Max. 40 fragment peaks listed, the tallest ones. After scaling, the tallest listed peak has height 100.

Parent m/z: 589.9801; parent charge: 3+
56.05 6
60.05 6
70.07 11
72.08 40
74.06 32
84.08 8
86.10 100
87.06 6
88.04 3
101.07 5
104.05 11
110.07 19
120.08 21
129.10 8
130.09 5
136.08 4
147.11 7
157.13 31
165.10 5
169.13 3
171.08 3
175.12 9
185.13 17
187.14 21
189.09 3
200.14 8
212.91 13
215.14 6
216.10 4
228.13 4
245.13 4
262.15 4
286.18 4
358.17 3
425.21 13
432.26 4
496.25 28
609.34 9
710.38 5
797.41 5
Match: ALTNSGVNLTSTIAYSR, 99%
PTMs: none
Formula: C75H126N22O27
Theoretical neutral mass: 1766.9163 Da
Precursor mass error: +1.2 ppm
Bond coverage: 8 of 16
Measured neutral mass: 1766.918 Da
Fragment assignments: 175.12: y1; 425.21: y3; 496.25: y4; 609.34: y5; 710.38: y6; 797.41: y7; 185.13: b2; 286.18: b3; 245.13: y2-NH3; 157.13: a2; 171.08: int(TS-H2O); 187.14: int(LT-CO); 189.09: int(TS); 200.14: int(NL-CO); 215.14: int(LT); 216.10: int(TN); 228.13: int(NL); 358.17: int(NSGV); 60.05: immonium S; 72.08: immonium V; 74.06: immonium T; 86.10: immonium L/I; 87.06: immonium N; 136.08: immonium Y

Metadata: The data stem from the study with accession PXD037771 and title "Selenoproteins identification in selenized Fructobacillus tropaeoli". Material from Fructobacillus tropaeoli was analysed. The sample: strain: CRL 2034; material: cell-free extract; medium: MRSf; time: 24 h growth; extract: size-exclusion chromatography selenium peak fraction, trypsin digest. Peptides were produced with trypsin as the protease. These are HCD spectra acquired on Q Exactive HF.